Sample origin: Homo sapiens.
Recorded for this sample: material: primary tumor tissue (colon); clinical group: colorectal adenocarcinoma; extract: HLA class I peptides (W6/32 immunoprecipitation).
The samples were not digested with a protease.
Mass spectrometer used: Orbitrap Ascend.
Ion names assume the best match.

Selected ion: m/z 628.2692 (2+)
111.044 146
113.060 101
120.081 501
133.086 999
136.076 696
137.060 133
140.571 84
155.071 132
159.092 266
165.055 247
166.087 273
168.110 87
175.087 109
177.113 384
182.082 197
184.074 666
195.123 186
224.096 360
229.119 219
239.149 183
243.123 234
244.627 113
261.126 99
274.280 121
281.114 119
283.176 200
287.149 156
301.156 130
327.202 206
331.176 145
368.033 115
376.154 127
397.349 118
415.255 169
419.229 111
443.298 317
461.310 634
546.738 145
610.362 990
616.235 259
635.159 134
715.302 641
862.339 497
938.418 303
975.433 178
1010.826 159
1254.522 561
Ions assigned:
120.081  imm. F
166.087  y(1)
281.114  y(2)
616.235  b(5)
715.302  b(6)
862.339  b(7)
975.433  b(8)
Ranking: {"THDDFVM[Oxidation]IDF": 0.99}
PTMs: oxidation on M7
Chemical formula: C56H78N12O19S
Monoisotopic mass: 1254.5227 Da
Mass error: +0.9 ppm
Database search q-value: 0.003
Protein match: Autophagy-related protein 13 (ATG13, O75143)
Stretches of unproven order: T1-F5